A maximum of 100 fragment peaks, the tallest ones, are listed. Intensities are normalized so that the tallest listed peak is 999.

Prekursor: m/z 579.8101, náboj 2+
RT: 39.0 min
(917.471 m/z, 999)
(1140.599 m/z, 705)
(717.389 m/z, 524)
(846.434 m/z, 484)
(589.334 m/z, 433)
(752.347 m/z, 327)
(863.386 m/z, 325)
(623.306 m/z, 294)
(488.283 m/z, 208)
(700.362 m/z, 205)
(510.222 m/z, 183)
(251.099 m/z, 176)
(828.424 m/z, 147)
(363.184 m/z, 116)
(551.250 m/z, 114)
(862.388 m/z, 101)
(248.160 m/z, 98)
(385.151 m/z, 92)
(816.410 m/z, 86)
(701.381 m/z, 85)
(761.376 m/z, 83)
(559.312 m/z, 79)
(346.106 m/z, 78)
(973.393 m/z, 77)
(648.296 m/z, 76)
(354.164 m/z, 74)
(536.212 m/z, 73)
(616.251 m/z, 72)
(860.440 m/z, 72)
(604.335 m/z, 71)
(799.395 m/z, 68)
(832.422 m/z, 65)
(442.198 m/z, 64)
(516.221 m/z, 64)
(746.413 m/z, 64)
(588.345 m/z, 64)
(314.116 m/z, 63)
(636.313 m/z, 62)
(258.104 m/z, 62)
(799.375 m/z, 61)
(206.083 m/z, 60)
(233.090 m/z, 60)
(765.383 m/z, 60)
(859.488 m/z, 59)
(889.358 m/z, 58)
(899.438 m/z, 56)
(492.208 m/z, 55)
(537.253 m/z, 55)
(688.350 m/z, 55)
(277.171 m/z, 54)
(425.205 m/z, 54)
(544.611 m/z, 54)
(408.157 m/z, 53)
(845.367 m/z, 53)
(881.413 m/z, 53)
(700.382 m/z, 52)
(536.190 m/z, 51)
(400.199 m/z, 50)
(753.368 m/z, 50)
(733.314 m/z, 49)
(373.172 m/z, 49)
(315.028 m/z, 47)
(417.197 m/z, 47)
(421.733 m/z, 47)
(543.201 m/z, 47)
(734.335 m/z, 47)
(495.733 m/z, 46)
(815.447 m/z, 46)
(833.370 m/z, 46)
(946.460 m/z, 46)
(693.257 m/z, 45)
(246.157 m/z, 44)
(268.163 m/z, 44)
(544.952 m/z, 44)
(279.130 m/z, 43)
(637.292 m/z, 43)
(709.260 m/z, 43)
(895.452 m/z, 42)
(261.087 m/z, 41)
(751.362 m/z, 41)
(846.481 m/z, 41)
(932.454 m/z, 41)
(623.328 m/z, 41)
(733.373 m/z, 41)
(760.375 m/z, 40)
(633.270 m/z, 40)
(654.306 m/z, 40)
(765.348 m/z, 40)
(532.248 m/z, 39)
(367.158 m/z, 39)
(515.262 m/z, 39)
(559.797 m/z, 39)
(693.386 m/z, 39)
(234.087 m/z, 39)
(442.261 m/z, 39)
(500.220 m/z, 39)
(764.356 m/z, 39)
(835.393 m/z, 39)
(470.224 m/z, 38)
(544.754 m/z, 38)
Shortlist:
* QIAEQTEIAR - firm, 99%
PTMs: none | Elemental formula: C48H83N15O18 | Precursor mass error: +1.4 ppm | Share of listed intensity explained: 32% | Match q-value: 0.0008 | Protein: Vacuolar-sorting protein snf7 (snf7, Q9P7F7)
Fragment assignments:
| m/z | ion |
|---|---|
| 917.47 | y8+ |
| 717.39 | y6+ |
| 846.43 | y7+ |
| 589.33 | y5+ |
| 488.28 | y4+ |
| 700.36 | y6-NH3+ |
| 828.42 | y7-H2O+ |
| 425.21 | b4-NH3+ |
| 246.16 | y2+ |
| 895.45 | b8-H2O+ |
| 654.31 | b6-NH3+ |

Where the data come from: The material is from Schizosaccharomyces pombe 927. Conditions of this sample: material: mitochondria; extract: anti-cMyc immunoprecipitate. Peptides were generated by digestion with trypsin. Measurements were performed with timsTOF Pro as the instrument.